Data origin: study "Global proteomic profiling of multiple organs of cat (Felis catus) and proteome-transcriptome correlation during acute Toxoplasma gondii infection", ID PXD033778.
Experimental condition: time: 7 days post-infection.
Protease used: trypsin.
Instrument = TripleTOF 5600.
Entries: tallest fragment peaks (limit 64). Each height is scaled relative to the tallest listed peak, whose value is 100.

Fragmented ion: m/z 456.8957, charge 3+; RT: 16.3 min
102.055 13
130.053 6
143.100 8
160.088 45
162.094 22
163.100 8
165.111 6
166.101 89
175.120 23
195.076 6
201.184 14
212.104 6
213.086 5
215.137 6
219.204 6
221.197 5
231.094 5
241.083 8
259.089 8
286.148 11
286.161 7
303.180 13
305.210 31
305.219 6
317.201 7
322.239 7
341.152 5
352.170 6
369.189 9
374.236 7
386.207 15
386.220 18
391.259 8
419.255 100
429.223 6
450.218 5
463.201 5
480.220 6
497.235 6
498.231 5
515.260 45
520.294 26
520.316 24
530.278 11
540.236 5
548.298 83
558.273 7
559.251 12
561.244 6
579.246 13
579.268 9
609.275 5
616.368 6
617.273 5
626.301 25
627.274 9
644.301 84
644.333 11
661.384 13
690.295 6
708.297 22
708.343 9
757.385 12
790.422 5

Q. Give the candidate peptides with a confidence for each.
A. [+304.2054]-NELEEM[+15.9949]QR
Reliability: confident

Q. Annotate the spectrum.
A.
419.255  b1
644.301  y5-CH4SO
548.298  b2
515.260  y4-CH4SO
305.210  tag ion
520.294  a2
175.120  y1
708.297  y5
661.384  b3
102.055  E immonium
303.180  y2
579.246  y4
757.385  y6-CH4SO
530.278  b2-H2O
286.148  y2-NH3
391.259  a1
690.295  y5-H2O
561.244  y4-H2O
450.218  y3
790.422  b4

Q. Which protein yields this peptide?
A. Multifunctional fusion protein (SNAP25, A0ABI7XS75), residues 9 to 16.

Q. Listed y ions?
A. y1, y2, y3, y4 and y5.